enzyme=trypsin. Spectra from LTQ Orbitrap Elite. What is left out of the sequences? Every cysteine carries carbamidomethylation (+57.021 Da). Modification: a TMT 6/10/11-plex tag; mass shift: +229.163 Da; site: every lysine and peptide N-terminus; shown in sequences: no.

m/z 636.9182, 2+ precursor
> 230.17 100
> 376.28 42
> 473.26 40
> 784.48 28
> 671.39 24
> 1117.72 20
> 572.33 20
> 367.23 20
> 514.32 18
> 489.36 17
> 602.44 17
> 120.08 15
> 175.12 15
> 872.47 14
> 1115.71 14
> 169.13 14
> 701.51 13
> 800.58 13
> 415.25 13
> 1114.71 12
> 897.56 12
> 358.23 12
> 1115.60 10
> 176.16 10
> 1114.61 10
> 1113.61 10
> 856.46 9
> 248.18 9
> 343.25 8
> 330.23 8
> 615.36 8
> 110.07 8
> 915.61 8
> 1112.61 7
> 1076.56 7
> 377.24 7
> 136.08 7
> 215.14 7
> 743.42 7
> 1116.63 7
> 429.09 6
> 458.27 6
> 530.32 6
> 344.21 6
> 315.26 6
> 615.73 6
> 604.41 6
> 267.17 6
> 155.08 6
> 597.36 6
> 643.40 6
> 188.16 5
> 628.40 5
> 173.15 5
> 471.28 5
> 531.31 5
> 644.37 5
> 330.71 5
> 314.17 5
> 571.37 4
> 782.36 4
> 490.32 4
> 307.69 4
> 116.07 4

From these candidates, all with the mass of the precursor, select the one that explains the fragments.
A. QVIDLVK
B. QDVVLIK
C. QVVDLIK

Pick B, QDVVLIK. b and y ion matches: 4 for A, 12 for B and 8 for C.

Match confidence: high
Fragment matches: 230.17 cleaved tag, 314.17 int(DVV), 330.23 a1, 358.23 b1, 376.28 y1, 473.26 b2, 489.36 y2, 572.33 b3, 602.44 y3, 628.40 parent-NH3^2, 643.40 a4, 671.39 b4, 701.51 y4, 784.48 b5, 800.58 y5, 897.56 b6, 915.61 y6